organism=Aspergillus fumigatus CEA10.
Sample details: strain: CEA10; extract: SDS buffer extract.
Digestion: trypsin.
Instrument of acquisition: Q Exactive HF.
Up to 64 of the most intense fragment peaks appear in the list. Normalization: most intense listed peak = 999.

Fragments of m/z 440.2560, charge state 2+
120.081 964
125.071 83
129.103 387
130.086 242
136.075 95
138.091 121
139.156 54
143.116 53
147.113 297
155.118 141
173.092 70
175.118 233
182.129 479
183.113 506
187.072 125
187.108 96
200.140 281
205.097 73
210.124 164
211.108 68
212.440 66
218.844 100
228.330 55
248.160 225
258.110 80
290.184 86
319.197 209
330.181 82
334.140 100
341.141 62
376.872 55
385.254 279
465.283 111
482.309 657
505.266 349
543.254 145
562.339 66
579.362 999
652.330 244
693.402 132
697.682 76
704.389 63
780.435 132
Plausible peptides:
1. VSNPPPLR - very high
Mods: none
Monoisotopic mass: 878.4974 Da
Error: +0.1 ppm
Cleavages seen: 6 of 7
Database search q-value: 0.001
Interpreted peaks: 175.118 y1 +R | 385.254 y3 +PL | 482.309 y4 +P | 579.362 y5 +P | 290.184 y5++ | 693.402 y6 +N | 780.435 y7 +S | 187.108 b2 +VS | 465.283 y4-NH3 | 562.339 y5-NH3